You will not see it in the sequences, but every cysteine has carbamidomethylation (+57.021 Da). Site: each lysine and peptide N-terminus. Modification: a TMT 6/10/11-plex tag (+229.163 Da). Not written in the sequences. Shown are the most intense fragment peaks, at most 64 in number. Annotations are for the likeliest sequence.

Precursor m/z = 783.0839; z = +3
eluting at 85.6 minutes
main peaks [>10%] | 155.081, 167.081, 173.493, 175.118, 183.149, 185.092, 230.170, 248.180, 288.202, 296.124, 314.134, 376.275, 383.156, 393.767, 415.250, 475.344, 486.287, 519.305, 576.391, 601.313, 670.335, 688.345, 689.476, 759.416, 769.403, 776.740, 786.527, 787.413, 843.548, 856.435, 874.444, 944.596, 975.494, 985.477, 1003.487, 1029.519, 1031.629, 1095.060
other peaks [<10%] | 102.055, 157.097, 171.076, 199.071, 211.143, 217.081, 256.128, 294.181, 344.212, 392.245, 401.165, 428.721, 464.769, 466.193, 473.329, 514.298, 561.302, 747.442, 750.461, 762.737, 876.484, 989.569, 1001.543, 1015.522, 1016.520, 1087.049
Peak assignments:
376.275 → y1+
475.344 → y2+
576.391 → y3+
689.476 → y4+
786.527 → y5+
393.767 → y5++
843.548 → y6+
944.596 → y7+
1031.629 → y8+
344.212 → b1+
415.250 → b2+
486.287 → b3+
601.313 → b4+
688.345 → b5+
787.413 → b6+
874.444 → b7+
1003.487 → b8+
670.335 → b5-H2O+
769.403 → b6-H2O+
856.435 → b7-H2O+
985.477 → b8-H2O+
759.416 → a6+
975.494 → a8+
155.081 → int(GP)
157.097 → int(PS-CO)
167.081 → int(PS-H2O)
183.149 → int(PI-CO)
185.092 → int(PS)
199.071 → int(SE-H2O)
211.143 → int(PI)
217.081 → int(SE)
256.128 → int(TGP)
296.124 → int(SEP-H2O)
314.134 → int(SEP)
401.165 → int(SEPS)
102.055 → imm. E
230.170 → intact tag
Candidate: NAADSVSEPSESTGPITVK
Est. probability: 0.99
Other candidates: none in contention
Modified residues: only the fixed ones | Calculated mass: 2346.2320 Da | Error: -0.9 ppm | Explained intensity: 79% | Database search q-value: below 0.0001

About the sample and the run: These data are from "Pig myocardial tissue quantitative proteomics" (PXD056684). The sample comes from Sus scrofa domesticus. The sample: strain: Large White; material: myocardial tissue. Protease for the digest: trypsin. Peptides were fragmented with HCD and the spectra were recorded on Orbitrap Fusion.